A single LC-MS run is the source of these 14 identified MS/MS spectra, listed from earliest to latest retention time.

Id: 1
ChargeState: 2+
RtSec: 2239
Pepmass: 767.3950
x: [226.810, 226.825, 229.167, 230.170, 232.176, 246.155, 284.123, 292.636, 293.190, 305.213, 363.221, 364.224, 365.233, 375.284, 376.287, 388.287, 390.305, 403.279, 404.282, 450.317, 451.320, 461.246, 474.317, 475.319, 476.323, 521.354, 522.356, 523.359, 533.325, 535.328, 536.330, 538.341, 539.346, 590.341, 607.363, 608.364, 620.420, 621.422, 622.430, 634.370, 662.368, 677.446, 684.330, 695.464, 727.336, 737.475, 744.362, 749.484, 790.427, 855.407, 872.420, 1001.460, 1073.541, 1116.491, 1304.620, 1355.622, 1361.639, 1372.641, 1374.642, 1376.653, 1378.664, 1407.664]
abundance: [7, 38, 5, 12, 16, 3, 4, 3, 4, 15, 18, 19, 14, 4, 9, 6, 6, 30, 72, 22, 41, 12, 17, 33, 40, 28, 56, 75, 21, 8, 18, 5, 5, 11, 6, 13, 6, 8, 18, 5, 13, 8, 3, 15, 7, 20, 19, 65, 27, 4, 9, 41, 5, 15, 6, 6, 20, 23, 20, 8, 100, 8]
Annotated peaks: 246.16: y2, 461.25: y4, 744.36: y7, 872.42: y8, 1001.46: y9, 1116.49: y10, 533.33: b2, 662.37: b3, 790.43: b4, 1073.54: b7, 727.34: y7-NH3, 390.31: a1, 634.37: a3, 305.21: tag ion
Possible sequences:
1. [TMTpro]-LDEQPGETNAR | 99%
Intensity explained: 17%; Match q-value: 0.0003; Stretches of unproven order: P5-E7, T8-N9, A10-R11

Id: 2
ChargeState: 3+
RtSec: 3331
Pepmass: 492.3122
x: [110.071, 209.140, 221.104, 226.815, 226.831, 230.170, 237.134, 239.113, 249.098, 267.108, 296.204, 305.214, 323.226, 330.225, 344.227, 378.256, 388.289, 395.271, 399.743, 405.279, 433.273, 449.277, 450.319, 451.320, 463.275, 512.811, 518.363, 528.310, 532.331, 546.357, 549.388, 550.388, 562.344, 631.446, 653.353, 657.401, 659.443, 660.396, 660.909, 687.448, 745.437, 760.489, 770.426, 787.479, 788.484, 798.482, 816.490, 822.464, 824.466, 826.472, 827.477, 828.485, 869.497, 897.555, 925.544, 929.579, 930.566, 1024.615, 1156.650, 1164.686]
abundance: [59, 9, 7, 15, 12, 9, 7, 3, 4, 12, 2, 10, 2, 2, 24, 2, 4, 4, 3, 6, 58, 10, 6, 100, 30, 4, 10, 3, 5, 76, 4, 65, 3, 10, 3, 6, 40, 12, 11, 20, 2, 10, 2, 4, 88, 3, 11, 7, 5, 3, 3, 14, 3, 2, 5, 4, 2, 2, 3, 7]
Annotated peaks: 451.32: y1, 550.39: y2, 687.45: y3, 344.23: y3++, 816.49: y4, 929.58: y5, 433.27: b1, 546.36: b2, 659.44: b3, 788.48: b4, 925.54: b5, 463.28: b5++, 1024.62: b6, 512.81: b6++, 798.48: y4-H2O, 399.74: y4-H2O++, 405.28: a1, 518.36: a2, 631.45: a3, 760.49: a4, 209.14: internal HV-CO, 237.13: internal HV, 239.11: internal EH-CO, 249.10: internal EH-H2O, 267.11: internal EH, 110.07: immonium H, 305.21: tag ion
Possible sequences:
1. [TMTpro]-QLLEHVK[TMTpro] | 99%
Intensity explained: 79%; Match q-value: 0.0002; Stretches of unproven order: none

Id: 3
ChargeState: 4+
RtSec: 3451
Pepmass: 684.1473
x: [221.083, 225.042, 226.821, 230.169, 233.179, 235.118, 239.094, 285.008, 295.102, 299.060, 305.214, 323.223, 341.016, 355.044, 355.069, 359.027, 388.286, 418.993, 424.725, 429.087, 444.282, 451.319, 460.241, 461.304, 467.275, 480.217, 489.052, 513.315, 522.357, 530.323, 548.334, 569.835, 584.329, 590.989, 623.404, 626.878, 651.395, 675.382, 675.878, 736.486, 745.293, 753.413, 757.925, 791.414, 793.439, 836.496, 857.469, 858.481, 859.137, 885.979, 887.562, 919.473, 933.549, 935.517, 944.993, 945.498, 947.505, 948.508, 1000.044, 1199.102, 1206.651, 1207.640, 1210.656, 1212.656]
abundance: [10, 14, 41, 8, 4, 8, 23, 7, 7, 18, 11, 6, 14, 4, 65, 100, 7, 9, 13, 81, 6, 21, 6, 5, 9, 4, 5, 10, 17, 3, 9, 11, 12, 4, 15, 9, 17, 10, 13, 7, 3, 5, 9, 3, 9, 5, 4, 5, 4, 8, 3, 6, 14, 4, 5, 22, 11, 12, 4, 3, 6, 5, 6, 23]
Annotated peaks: 451.32: y1, 522.36: y2, 623.40: y3, 736.49: y4, 548.33: b3, 791.41: b5, 919.47: b7, 757.93: b9++, 793.44: b10++, 857.47: b11++, 885.98: b12++, 935.52: b13++, 530.32: b3-H2O, 305.21: tag ion
Possible sequences:
1. [TMTpro]-GSVENGAYK[TMTpro]AQGVQLTAK[TMTpro] | 90%
Intensity explained: 15%; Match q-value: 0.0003; Stretches of unproven order: G1-V3, E4-N5, G6-A7, Y8-K9

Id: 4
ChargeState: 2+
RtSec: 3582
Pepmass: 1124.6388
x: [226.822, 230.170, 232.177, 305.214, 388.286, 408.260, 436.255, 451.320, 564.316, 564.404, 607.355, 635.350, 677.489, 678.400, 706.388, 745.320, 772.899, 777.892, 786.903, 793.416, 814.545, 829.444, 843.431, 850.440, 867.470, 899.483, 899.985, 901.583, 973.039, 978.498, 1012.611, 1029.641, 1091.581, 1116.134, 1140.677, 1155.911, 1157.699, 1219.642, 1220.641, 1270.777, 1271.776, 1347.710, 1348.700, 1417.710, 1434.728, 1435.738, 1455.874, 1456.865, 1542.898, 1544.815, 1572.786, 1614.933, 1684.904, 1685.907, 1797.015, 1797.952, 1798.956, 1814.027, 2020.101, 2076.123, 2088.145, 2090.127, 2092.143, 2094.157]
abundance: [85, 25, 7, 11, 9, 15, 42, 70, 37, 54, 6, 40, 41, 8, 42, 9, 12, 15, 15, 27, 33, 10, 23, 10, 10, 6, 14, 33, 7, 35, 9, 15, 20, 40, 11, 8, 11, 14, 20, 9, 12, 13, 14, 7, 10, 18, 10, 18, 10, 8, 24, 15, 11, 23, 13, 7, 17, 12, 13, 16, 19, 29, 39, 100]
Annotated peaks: 451.32: y1, 564.40: y2, 677.49: y3, 814.55: y4, 901.58: y5, 1029.64: y6, 1157.70: y7, 1270.78: y8, 1455.87: y10, 1542.90: y11, 436.26: b1, 564.32: b2, 635.35: b3, 706.39: b4, 793.42: b5, 850.44: b6, 978.50: b7, 1091.58: b8, 1219.64: b9, 1347.71: b10, 1434.73: b11, 1684.90: b13, 1797.95: b14, 899.48: b14++, 1012.61: y6-NH3, 1140.68: y7-NH3, 1417.71: b11-NH3, 777.89: b12-NH3++, 408.26: a1, 607.36: a3, 1116.13: precursor-NH3++, 305.21: tag ion, 1220.64: b9 isotope, 1271.78: y8 isotope, 1456.87: y10 isotope
Possible sequences:
1. [TMTpro]-MQAASGQLQQSHLLK[TMTpro] | 99%
Intensity explained: 56%; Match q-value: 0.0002; Stretches of unproven order: none

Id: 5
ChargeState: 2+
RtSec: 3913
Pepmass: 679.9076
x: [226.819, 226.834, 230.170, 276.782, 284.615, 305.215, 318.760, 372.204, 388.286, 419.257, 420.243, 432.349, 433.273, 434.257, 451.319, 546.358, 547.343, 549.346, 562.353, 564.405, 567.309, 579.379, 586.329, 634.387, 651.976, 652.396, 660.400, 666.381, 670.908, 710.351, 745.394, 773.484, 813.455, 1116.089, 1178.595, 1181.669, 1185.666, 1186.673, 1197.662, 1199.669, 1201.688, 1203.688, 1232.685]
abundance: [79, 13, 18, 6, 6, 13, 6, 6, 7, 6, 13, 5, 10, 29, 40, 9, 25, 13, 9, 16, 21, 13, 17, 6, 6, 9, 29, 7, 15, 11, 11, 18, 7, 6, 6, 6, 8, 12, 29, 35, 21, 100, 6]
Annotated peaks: 586.33: y5, 813.46: y7, 433.27: b2, 546.36: b3, 660.40: b4, 773.48: b5, 670.91: precursor-H2O++, 305.22: tag ion
Possible sequences:
1. [TMTpro]-GALNIPNLSR | 90%
Intensity explained: 16%; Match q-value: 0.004; Stretches of unproven order: G1-A2, P6-R10

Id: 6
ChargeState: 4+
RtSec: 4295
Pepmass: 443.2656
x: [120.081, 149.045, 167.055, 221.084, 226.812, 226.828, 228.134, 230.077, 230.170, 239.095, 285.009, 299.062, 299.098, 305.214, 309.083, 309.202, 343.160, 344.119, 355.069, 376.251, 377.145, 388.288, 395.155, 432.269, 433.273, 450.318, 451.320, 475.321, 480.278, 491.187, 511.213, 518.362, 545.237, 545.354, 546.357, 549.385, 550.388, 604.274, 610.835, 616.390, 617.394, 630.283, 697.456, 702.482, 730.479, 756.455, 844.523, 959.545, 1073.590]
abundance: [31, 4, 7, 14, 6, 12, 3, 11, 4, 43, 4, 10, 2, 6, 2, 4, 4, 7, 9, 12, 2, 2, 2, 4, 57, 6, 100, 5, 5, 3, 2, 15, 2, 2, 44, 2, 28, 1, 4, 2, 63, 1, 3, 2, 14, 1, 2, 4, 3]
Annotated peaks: 451.32: y1, 550.39: y2, 697.46: y3, 376.25: b1, 433.27: b2, 546.36: b3, 617.39: b4, 730.48: b5, 844.52: b6, 959.55: b7, 1073.59: b8, 518.36: a3, 702.48: a5, 228.13: internal LN, 230.08: internal ND, 343.16: internal LND, 344.12: internal NDN, 377.15: internal DNF, 491.19: internal NDNF, 120.08: immonium F, 305.21: tag ion
Possible sequences:
1. [TMTpro]-AGIALNDNFVK[TMTpro] | 99%
Intensity explained: 72%; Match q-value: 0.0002; Stretches of unproven order: none

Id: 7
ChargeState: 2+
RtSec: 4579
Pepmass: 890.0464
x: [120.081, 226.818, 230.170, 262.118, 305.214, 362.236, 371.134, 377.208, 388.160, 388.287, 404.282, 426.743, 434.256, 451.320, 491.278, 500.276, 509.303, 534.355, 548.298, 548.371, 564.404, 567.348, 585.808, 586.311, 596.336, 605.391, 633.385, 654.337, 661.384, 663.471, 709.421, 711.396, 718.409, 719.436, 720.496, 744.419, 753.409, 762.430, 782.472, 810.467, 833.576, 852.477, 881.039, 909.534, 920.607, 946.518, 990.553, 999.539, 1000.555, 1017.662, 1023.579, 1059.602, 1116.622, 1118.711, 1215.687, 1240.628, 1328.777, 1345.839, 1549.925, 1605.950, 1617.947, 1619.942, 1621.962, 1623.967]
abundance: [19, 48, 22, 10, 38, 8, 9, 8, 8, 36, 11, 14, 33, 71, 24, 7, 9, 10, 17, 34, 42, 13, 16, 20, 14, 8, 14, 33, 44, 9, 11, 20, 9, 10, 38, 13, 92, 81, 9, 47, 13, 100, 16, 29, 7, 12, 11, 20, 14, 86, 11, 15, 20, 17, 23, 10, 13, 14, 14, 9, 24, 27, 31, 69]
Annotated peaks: 451.32: y1, 564.40: y2, 663.47: y3, 720.50: y4, 833.58: y5, 920.61: y6, 1017.66: y7, 1118.71: y8, 1345.84: y11, 434.26: b1, 491.28: b2, 548.30: b3, 661.38: b4, 762.43: b5, 946.52: b7, 1059.60: b8, 1116.62: b9, 1215.69: b10, 1328.78: b11, 744.42: b5-H2O, 633.39: a4, 881.04: precursor-H2O++, 567.35: internal PSLGVL, 305.21: tag ion
Possible sequences:
1. [TMTpro]-EGGLTPSLGVLK[TMTpro] | 99%
Intensity explained: 43%; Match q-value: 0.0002; Stretches of unproven order: none

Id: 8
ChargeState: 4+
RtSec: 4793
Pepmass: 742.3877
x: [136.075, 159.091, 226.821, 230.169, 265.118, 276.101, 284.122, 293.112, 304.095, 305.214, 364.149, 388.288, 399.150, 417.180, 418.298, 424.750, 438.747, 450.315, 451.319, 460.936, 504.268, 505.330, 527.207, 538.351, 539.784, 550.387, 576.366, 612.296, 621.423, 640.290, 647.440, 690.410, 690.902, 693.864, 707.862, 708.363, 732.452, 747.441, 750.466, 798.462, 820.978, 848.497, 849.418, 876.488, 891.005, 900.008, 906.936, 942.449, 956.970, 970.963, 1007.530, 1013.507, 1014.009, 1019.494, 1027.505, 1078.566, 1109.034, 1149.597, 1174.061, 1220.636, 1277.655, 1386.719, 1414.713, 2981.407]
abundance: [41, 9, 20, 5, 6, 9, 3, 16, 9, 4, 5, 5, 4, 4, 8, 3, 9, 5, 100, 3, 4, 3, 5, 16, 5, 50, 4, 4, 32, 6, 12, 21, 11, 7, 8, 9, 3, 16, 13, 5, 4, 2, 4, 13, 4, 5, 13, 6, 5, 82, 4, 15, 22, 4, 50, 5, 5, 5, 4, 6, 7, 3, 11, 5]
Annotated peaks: 451.32: y1, 550.39: y2, 621.42: y3, 750.47: y4, 418.30: b1, 505.33: b2, 576.37: b3, 690.41: b4, 876.49: b5, 1007.53: b6, 1078.57: b7, 1149.60: b8, 1220.64: b9, 1277.66: b10, 1414.71: b11, 707.86: b11++, 849.42: b14++, 906.94: b15++, 942.45: b16++, 970.96: b17++, 1027.51: b18++, 1109.03: b19++, 732.45: y4-H2O, 848.50: a5, 1386.72: a11, 265.12: internal YE-CO, 284.12: internal PGE, 293.11: internal YE, 364.15: internal YEA, 399.15: internal PGED, 527.21: internal PGEDAG, 136.08: immonium Y, 159.09: immonium W, 305.21: tag ion, 708.36: b11++ isotope
Possible sequences:
1. [TMTpro]-LSANWMAAAGHPGEDAGLYEAVK[TMTpro] | 99%
Intensity explained: 71%; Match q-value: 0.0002; Stretches of unproven order: P12-E14

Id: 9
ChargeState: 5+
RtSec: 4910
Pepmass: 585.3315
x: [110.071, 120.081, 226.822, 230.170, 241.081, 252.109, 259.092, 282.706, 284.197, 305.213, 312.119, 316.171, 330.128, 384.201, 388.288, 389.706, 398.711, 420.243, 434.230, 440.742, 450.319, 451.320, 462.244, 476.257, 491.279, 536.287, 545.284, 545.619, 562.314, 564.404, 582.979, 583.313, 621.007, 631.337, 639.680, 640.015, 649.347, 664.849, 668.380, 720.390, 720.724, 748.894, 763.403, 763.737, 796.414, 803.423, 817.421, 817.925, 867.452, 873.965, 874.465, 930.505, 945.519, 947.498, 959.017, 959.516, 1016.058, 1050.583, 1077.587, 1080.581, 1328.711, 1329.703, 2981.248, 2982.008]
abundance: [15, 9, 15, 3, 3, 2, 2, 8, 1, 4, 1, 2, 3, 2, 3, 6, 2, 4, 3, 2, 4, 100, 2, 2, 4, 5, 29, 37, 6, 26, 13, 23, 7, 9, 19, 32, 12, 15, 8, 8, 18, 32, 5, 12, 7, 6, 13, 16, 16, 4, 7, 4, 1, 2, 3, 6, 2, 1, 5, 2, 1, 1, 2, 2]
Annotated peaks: 451.32: y1, 564.40: y2, 282.71: y2++, 420.24: b1, 491.28: b2, 562.31: b3, 649.35: b4, 796.41: b5, 867.45: b6, 1077.59: b8, 664.85: b10++, 748.89: b12++, 817.42: b13++, 545.28: b13+++, 873.97: b14++, 582.98: b14+++, 930.51: b15++, 959.02: b16++, 639.68: b16+++, 720.39: b18+++, 763.40: b19+++, 631.34: b4-H2O, 241.08: internal EE-H2O, 252.11: internal HN, 259.09: internal EE, 284.20: internal LIG, 312.12: internal EEA-H2O, 330.13: internal EEA, 462.24: internal PLHN, 110.07: immonium H, 120.08: immonium F, 305.21: tag ion, 545.62: b13+++ isotope, 583.31: b14+++ isotope, 640.02: b16+++ isotope, 720.72: b18+++ isotope, 817.93: b13++ isotope, 874.47: b14++ isotope
Possible sequences:
1. [TMTpro]-DAASFAPLHNPAHLIGIEEALK[TMTpro] | 99%
Intensity explained: 83%; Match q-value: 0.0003; Stretches of unproven order: P7-L8, H9-N10, P11-A12, I17-E18

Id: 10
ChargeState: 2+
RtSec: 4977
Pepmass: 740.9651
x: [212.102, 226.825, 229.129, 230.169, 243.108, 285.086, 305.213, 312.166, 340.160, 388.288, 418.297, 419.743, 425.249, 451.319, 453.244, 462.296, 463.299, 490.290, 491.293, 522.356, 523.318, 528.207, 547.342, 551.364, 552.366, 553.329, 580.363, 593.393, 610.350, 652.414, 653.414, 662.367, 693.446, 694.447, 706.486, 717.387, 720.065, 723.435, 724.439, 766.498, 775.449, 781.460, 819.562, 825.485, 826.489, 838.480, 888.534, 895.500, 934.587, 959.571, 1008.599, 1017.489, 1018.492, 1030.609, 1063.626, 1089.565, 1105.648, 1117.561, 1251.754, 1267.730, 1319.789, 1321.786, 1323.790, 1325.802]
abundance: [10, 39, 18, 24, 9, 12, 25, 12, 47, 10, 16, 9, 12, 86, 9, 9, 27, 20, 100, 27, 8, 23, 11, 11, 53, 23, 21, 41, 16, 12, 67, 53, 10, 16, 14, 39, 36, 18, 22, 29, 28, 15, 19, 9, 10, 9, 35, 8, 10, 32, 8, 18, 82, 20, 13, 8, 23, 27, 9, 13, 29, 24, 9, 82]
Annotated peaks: 451.32: y1, 522.36: y2, 593.39: y3, 819.56: y5, 934.59: y6, 1063.63: y7, 418.30: b1, 547.34: b2, 662.37: b3, 775.45: b4, 888.53: b5, 959.57: b6, 1030.61: b7, 523.32: y7-H2O++, 305.21: tag ion
Possible sequences:
1. [TMTpro]-LEDLLAAK[TMTpro] | 99%
Intensity explained: 27%; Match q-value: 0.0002; Stretches of unproven order: none
Probable second peptide in the scan: [TMTpro]-WPEWDVPGGQLTTK[TMTpro] (3+), giving 552.37: y2, 653.41: y3, 717.39: b3, 766.50: y4, 1008.60: y7, 1018.49: b5, 1105.65: y8, 1117.56: b6

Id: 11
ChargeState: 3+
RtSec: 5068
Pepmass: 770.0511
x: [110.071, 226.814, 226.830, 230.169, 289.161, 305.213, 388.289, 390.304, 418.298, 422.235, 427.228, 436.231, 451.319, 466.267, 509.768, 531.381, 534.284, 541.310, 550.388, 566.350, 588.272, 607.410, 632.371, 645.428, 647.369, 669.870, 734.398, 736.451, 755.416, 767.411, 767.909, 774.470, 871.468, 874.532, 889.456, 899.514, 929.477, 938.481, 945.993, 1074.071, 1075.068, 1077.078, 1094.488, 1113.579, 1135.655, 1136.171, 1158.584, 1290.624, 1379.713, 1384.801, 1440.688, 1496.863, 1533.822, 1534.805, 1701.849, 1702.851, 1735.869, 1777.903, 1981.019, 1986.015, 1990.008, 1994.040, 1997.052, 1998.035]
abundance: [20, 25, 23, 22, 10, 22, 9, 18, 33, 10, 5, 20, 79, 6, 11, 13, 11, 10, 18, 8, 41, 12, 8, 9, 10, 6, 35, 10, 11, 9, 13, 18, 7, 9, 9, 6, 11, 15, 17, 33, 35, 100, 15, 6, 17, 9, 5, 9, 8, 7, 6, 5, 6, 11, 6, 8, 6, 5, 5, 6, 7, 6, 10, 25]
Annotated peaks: 289.16: y2, 588.27: y5, 1094.49: y9, 1290.62: y11, 534.28: b2, 647.37: b3, 734.40: b4, 871.47: b5, 436.23: b5++, 509.77: b6++, 427.23: b5-H2O++, 1702.85: b12-H2O, 110.07: immonium H, 305.21: tag ion
Possible sequences:
1. [TMTpro]-NDLSHFPVPFFDPSDNR | 95%
Intensity explained: 23%; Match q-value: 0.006; Stretches of unproven order: N1-D2, P7-V8, P9-D12, P13-D15, N16-R17

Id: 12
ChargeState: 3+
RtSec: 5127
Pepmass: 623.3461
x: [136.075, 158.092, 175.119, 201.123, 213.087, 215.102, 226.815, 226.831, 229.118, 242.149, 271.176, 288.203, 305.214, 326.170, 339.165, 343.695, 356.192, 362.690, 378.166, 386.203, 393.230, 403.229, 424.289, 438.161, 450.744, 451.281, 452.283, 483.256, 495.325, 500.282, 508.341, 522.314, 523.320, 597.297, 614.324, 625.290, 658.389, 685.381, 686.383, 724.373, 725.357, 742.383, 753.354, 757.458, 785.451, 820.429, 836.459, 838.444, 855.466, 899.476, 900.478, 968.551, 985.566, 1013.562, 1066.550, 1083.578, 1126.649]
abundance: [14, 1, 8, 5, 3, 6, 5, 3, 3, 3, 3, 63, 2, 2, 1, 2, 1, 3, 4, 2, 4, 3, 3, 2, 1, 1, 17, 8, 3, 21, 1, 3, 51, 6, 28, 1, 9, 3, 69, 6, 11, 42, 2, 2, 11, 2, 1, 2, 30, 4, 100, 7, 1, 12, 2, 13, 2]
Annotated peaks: 175.12: y1, 288.20: y2, 403.23: y3, 500.28: y4, 614.32: y5, 742.38: y6, 855.47: y7, 968.55: y8, 1083.58: y9, 452.28: b1, 523.32: b2, 686.38: b3, 785.45: b4, 900.48: b5, 1013.56: b6, 1126.65: b7, 158.09: y1-NH3, 271.18: y2-NH3, 386.20: y3-NH3, 483.26: y4-NH3, 597.30: y5-NH3, 724.37: y6-H2O, 725.36: y6-NH3, 362.69: y6-H2O++, 838.44: y7-NH3, 1066.55: y9-NH3, 424.29: a1, 495.33: a2, 658.39: a3, 757.46: a4, 985.57: a6, 201.12: internal DI-CO, 213.09: internal PD, 215.10: internal VD, 229.12: internal DI, 242.15: internal LQ, 326.17: internal PDI, 356.19: internal LQN, 378.17: internal YVD, 136.08: immonium Y, 305.21: tag ion
Possible sequences:
1. [TMTpro]-FAYVDILQNPDIR | 99%
Intensity explained: 94%; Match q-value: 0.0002; Stretches of unproven order: none

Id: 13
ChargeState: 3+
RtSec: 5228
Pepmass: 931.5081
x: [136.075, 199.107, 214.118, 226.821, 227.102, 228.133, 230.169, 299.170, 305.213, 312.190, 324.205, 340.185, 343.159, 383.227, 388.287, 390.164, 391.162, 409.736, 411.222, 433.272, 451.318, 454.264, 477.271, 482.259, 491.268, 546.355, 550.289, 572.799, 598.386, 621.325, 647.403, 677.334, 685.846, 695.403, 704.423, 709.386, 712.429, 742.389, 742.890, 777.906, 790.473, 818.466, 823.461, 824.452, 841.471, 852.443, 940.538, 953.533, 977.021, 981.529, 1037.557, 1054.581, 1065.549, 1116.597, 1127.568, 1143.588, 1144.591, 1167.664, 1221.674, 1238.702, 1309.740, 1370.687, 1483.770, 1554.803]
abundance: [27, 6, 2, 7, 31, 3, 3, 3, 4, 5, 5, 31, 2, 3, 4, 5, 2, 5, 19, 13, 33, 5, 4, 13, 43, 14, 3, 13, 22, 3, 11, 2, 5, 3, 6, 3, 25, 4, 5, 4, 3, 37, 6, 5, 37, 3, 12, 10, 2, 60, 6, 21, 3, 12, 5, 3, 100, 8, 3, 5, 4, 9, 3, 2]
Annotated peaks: 451.32: y1, 598.39: y2, 712.43: y3, 841.47: y4, 940.54: y5, 1054.58: y6, 1167.66: y7, 1238.70: y8, 1309.74: y9, 433.27: b1, 546.36: b2, 647.40: b3, 704.42: b4, 818.47: b5, 981.53: b6, 1144.59: b7, 1370.69: b9, 1483.77: b10, 1554.80: b11, 695.40: y3-NH3, 823.46: y4-H2O, 824.45: y4-NH3, 1037.56: y6-NH3, 1221.67: y8-NH3, 1127.57: b7-NH3, 790.47: a5, 953.53: a6, 1116.60: a7, 199.11: internal PE-CO, 214.12: internal NV, 227.10: internal PE, 228.13: internal LN, 299.17: internal ALN, 340.19: internal PEL, 343.16: internal NVE, 390.16: internal YPE, 391.16: internal ENF, 411.22: internal PELA, 482.26: internal PELAA, 136.08: immonium Y, 305.21: tag ion
Possible sequences:
1. [TMTpro]-QITGNYYPELAALNVENFK[TMTpro] | 99%
Intensity explained: 82%; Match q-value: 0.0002; Stretches of unproven order: P8-E9

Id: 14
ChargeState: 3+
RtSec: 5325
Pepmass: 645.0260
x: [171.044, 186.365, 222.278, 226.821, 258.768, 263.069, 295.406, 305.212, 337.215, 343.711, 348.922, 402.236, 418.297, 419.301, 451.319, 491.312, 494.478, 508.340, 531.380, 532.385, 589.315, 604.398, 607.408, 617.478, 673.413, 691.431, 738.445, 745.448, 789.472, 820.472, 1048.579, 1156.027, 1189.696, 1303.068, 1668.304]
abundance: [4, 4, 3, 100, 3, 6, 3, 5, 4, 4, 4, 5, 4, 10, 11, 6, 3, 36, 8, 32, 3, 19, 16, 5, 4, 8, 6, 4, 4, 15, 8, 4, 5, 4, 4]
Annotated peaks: 451.32: y1, 508.34: y2, 607.41: y3, 738.45: y4, 491.31: b2, 604.40: b3, 691.43: b4, 820.47: b5, 1048.58: b7, 673.41: b4-H2O, 305.21: tag ion
Possible sequences:
1. [TMTpro]-SVLSELDM[Oxidation]MVGK[TMTpro] | 95%
Intensity explained: 36%; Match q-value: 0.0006; Stretches of unproven order: S1-V2, L6-D7

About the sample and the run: Protease: trypsin. For these measurements the instrument was Orbitrap Fusion Lumos.